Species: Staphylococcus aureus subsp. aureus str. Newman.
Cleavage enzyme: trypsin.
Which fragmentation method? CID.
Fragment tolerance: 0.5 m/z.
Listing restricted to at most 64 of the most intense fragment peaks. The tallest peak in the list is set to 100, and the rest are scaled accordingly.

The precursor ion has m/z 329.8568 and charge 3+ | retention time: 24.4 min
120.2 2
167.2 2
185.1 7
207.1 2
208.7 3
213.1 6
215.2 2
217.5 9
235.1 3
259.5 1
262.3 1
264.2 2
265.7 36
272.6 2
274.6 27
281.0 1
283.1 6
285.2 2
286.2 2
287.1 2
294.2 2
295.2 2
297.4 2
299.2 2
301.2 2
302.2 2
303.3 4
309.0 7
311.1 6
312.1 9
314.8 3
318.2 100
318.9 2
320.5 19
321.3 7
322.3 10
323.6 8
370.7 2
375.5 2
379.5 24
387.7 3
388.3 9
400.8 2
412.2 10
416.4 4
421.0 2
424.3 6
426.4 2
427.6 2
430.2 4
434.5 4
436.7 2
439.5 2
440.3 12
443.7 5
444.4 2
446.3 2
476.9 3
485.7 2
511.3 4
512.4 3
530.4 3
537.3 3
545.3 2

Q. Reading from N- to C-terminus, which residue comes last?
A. That is arginine (R).

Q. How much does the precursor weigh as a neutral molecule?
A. It is 986.549 Da, since (m/z − 1.00728) × 3 gives that value.

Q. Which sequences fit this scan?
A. {"ETNLNIKR": 0.98}

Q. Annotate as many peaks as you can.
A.
m/z 213.1: b(2)-H2O
m/z 265.7: y(4)++
m/z 303.3: y(2)
m/z 322.3: y(5)++
m/z 379.5: y(6)++
m/z 416.4: y(3)
m/z 440.3: b(4)-H2O
m/z 530.4: y(4)

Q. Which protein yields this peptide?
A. Small ribosomal subunit protein uS13 (rpsM, A6QJ68), residues 72 to 79.

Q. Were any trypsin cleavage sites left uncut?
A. 1, located after K7.

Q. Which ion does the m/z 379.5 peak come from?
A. The annotation at m/z 379.5 is y(6)++, which stands for the last 6 residues (NLNIKR), charge 2+.